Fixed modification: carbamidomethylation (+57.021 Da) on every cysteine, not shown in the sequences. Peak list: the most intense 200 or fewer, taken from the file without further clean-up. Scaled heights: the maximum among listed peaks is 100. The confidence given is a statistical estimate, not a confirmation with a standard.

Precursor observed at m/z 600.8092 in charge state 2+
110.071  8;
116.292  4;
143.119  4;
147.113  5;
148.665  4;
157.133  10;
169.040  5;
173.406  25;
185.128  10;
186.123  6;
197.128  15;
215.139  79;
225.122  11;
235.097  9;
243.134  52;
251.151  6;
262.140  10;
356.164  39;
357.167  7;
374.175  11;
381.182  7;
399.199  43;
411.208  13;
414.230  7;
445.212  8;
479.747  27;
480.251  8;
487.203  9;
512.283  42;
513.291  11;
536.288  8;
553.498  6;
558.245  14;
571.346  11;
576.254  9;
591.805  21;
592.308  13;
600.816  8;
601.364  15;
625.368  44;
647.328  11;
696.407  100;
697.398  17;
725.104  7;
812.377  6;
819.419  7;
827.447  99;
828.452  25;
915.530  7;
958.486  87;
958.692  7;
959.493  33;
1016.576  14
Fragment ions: 147.113 is y1 +K, 262.140 is y2 +D, 399.199 is y3 +H, 512.283 is y4 +L, 625.368 is y5 +I, 696.407 is y6 +A, 827.447 is y7 +M, 414.230 is y7 2+, 958.486 is y8 +M, 479.747 is y8 2+, 536.288 is y9 2+ +L, 243.134 is b2 +EL, 374.175 is b3 +M, 576.254 is b5 +MA, 225.122 is b2-H2O, 356.164 is b3-H2O, 487.203 is b4-H2O, 558.245 is b5-H2O, 215.139 is a2, 591.805 is parent-H2O 2+, 157.133 is int AI-CO, 185.128 is int AI, 251.151 is int LH, 110.071 is imm H, 357.167 is b3-H2O iso1, 480.251 is y8 2+ iso1, 513.291 is y4 iso1, 592.308 is parent-H2O 2+ iso1, 828.452 is y7 iso1, 959.493 is y8 iso1
Peptide: ELMMAILHDK
Match confidence: 99%
Monoisotopic mass: 1199.6043 Da
Intensity explained: 80%
Cleavages seen: 9 of 9
Observed mass: 1199.604 Da

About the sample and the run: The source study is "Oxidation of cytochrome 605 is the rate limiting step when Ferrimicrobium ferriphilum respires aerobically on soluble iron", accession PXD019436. Sample species: Ferrimicrobium acidiphilum DSM 19497. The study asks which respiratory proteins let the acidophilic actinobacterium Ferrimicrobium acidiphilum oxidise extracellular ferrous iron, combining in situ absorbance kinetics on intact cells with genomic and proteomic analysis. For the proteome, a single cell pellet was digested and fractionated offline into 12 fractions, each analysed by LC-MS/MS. Sample conditions: strain: DSM 19497; material: cells. Digestion enzyme: trypsin. Instrument used: Orbitrap Fusion. Fragmentation used: HCD.